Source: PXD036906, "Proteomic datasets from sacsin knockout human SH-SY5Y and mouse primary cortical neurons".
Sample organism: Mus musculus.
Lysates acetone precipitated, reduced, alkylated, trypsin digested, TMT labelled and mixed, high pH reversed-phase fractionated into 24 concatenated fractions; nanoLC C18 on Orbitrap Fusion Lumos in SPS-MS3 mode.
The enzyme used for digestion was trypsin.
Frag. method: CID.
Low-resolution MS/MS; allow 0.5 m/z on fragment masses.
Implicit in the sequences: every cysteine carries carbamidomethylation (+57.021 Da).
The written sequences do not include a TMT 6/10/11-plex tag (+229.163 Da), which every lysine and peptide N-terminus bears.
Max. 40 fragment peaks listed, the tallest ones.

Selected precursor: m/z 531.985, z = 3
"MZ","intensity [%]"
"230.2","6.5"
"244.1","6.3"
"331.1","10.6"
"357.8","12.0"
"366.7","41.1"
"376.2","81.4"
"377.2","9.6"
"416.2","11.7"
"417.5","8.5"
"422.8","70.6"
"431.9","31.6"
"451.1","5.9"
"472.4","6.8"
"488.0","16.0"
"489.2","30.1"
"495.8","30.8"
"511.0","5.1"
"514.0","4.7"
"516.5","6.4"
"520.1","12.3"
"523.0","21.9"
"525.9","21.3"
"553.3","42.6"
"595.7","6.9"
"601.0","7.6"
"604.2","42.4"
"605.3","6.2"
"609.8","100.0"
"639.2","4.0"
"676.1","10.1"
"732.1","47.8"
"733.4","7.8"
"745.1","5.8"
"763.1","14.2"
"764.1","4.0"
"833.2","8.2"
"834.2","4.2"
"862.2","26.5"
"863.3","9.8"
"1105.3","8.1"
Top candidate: FWLSVQDLK [firm]
Mods: only the fixed ones | Molecular formula: C71[13C]8H122N14[15N]2O18 | Matched intensity: 81% | Backbone bonds with an ion: 7 of 8 | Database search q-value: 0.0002 | Order not shown by the fragments: F1-W2
Peaks accounted for: 366.7 -> y4++, 376.2 -> y1, 377.2 -> y1 isotope, 416.2 -> y5++, 422.8 -> b5-H2O++, 431.9 -> b5++, 489.2 -> y2, 495.8 -> b6++, 516.5 -> y7++, 525.9 -> parent-H2O+++, 553.3 -> b7++, 604.2 -> y3, 605.3 -> y3 isotope, 609.8 -> b8++ or y8++, 676.1 -> b3, 732.1 -> y4, 745.1 -> b4-H2O, 763.1 -> b4, 764.1 -> b4 isotope, 862.2 -> b5, 863.3 -> b5 isotope, 1105.3 -> b7